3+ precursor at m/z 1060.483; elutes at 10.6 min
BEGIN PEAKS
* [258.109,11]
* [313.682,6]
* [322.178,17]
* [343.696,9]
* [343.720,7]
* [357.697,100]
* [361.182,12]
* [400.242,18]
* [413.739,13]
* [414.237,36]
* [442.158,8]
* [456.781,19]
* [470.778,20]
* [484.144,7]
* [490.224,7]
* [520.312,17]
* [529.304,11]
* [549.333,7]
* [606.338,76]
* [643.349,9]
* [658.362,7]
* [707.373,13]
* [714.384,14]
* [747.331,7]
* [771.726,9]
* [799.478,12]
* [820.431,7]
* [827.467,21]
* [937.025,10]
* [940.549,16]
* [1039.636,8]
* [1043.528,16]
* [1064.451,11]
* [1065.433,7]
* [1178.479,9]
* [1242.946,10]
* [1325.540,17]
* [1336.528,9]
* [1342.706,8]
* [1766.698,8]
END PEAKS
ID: [TMTpro]-SHNALLVGDMAYYDFNGEMEQEADR
ID confidence: 0.99
Modifications: a TMTpro tag on the N-terminus | Formula: C130[13C]7H204N34[15N]2O47S2 | Theoretical neutral mass: 3178.4297 Da | Organism: Homo sapiens | Measured neutral mass: 3178.427 Da | Specificity: one end was not made by the enzyme
Fragment assignments: int(EQ) = 258.109, b3++ = 322.178, b4++ = 357.697, y3 = 361.182, b5++ = 414.237, int(YYD) = 442.158, b6++ = 470.778, y4 = 490.224, b7++ = 520.312, b2 = 529.304, b9++ = 606.338, b3 = 643.349, b11++ = 707.373, b4 = 714.384, y6 = 747.331, a5 = 799.478, b5 = 827.467, b6 = 940.549, b7 = 1039.636, y10 = 1178.479, y11 = 1325.540, b10 = 1342.706, y14 = 1766.698

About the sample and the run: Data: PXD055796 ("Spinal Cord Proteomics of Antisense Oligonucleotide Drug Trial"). The sample is from Homo sapiens. Conditions of this sample: run type: fraction series; material: spinal cord tissue; extract: high-pH reversed-phase peptide fraction; fraction: 56. Cleaved with trypsin. MS2 spectra: HCD, acquired on Orbitrap Astral.